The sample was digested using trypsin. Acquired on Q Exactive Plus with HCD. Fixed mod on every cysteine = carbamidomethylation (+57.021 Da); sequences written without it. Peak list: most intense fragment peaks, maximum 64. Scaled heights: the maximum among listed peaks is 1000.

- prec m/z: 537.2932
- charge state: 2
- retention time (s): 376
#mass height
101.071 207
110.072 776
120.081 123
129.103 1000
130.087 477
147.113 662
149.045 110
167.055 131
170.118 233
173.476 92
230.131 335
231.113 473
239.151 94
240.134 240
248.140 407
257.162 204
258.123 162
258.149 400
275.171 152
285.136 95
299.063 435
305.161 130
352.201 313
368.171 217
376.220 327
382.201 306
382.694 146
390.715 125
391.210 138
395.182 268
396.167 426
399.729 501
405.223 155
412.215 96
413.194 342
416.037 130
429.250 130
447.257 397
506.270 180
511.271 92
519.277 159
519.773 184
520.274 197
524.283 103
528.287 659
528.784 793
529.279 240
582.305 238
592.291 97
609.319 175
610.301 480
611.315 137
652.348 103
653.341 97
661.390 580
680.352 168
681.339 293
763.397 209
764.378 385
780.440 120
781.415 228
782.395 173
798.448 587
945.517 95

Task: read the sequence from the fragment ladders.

The precursor ion (m/z 537.2932, charge 2+) has a neutral mass of 1072.572 Da.

y ions read from the C-terminal end; the starting point is water plus a proton (19.018):
y1 147.113: +128.095 = K
y2 275.171: +128.058 = Q
y3 376.220: +101.049 = T
y4 447.257: +71.037 = A
y ion 661.390: +214.133 = possibly L/I + T
y ion 798.448: +137.058 = H
y ion 945.517: +147.069 = F
Difference between MH+ and the last y ion: 128.06 = Q

From these steps alone: QFH{214.133}ATQK.

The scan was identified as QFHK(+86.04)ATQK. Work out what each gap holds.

214.133 Da is K(+86.04), whose residues add up to 214.132.
Its calculated mass is 1072.567 Da, and the precursor gives 1072.572.

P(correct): 0.90
Peak identities:
101.07: a1
110.07: immonium H
120.08: immonium F
129.10: y1-H2O
130.09: y1-NH3
147.11: y1
248.14: a2
257.16: y2-H2O
258.12: b2-H2O
275.17: y2
285.14: internal FH
305.16: b4-H2O++
352.20: internal HK(+86.04)
376.22: y3
395.18: b3-H2O
396.17: b3-NH3
399.73: y6++
413.19: b3
429.25: y4-H2O
447.26: y4
524.28: internal HK(+86.04)AT
528.29: precursor-H2O++
528.78: precursor-NH3++
609.32: b4-H2O
610.30: b4-NH3
661.39: y5
680.35: b5-H2O
681.34: b5-NH3
780.44: y6-H2O
781.42: y6-NH3
798.45: y6
945.52: y7